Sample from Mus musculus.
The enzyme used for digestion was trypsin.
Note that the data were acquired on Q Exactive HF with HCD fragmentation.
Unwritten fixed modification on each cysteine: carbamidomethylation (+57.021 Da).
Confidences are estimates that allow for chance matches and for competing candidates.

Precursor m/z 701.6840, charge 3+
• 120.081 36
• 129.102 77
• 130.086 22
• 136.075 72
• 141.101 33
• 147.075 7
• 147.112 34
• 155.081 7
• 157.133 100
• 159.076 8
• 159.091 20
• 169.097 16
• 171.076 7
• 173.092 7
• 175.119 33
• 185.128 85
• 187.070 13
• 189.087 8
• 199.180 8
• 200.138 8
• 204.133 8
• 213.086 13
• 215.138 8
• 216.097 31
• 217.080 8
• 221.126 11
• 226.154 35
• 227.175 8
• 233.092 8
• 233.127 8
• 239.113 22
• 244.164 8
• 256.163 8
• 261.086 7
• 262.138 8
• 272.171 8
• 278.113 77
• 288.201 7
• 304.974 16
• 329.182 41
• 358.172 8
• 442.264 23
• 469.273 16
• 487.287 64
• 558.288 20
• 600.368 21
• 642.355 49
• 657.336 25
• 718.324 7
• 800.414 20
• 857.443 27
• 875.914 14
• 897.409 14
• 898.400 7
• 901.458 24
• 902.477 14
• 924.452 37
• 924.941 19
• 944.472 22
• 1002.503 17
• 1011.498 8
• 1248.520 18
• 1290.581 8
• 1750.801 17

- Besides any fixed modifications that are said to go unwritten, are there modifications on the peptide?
  None to report.

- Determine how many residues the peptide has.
  Length: 19 residues.

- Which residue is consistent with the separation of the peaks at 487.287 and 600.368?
  The distance between the peaks is 113.081, which fits the residue mass of leucine or isoleucine (L/I), 113.084.

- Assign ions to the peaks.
  147.112,y1
262.138,y2
487.287,y4
600.368,y5
901.458,y8
1002.503,y9
1290.581,y11
875.914,y15^2+
185.128,b2
256.163,b3
129.102,y1-18
130.086,y1-17
469.273,y4-18
157.133,a2
358.172,internal PPY
558.288,internal PPYSL
136.075,imm. Y

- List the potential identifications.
  AIAPPYSLCQTGEDLPKDK
Certainty: 99%

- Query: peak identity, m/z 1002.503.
  m/z 1002.503 = y9; the last 9 residues (TGEDLPKDK), charge 1+.

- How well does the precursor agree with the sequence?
  Calculation gives m/z 701.6857, hence an error of -2.5 ppm.

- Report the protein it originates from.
  OTU domain-containing protein 4 (Otud4, B2RRE7), residues 673 to 691.

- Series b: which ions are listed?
  b2 and b3.